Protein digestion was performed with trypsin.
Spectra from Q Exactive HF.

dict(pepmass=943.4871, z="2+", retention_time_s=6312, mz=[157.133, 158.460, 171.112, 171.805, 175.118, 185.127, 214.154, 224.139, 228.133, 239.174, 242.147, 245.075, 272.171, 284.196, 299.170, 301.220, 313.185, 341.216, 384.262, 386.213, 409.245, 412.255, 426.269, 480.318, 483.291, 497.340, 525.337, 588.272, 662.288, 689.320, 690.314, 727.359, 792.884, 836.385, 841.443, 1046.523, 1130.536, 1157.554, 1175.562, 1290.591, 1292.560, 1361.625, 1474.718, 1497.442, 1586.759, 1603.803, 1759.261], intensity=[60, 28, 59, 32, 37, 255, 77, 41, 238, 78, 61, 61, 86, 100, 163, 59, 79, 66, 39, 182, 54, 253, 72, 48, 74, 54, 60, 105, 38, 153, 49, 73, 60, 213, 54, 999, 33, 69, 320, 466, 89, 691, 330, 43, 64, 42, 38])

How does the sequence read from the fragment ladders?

For precursor m/z 943.4871 and charge 2+: neutral mass 1884.960 Da.

y series, read from the C-terminus, beginning at water plus a proton (19.018):
y1 175.118: +156.100 = R
y2 272.171: +97.053 = P
y3 386.213: +114.042 = N
y5 588.272: +202.059 = a gap consistent with A + M, or D + S
y6 689.320: +101.048 = T
y7 836.385: +147.065 = F
y9 1046.523: +210.138 = a gap consistent with L/I + P
y10 1175.562: +129.039 = E
y11 1290.591: +115.029 = D
y12 1361.625: +71.034 = A
y13 1474.718: +113.093 = L/I
From the final y ion to the whole peptide (MH+): 411.25 = an unresolved gap

b ions, from the N-terminus, starting at a proton (1.007):
b2 185.127: +184.120 = a gap consistent with A + L/I
b3 284.196: +99.069 = V
b4 412.255: +128.059 = Q
b5 525.337: +113.082 = L/I

Combined: [184.120 Da]VQLADE[210.138 Da]FT[202.059 Da]NPR. These steps give only the mass of each gap. L = Leu or Ile.

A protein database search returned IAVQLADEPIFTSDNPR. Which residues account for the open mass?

184.120 = IA (calculated 184.121)
210.138 = PI (calculated 210.137)
202.059 = SD (calculated 202.059)
Total: 1884.958 Da calculated, 1884.960 Da from the precursor.

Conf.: high
Peak labels: 157.133 is a2, 171.112 is AV internal, 175.118 is y1, 185.127 is b2, 214.154 is QL-CO internal, 228.133 is VQ internal, 242.147 is QL internal, 245.075 is DE internal, 272.171 is y2, 284.196 is b3, 299.170 is AVQ internal, 313.185 is QLA internal, 341.216 is VQL internal, 384.262 is a4, 386.213 is y3, 412.255 is b4, 497.340 is a5, 525.337 is b5, 588.272 is y5, 689.320 is y6, 792.884 is y14-H2O 2+, 836.385 is y7, 1046.523 is y9, 1157.554 is y10-H2O, 1175.562 is y10, 1290.591 is y11, 1361.625 is y12, 1474.718 is y13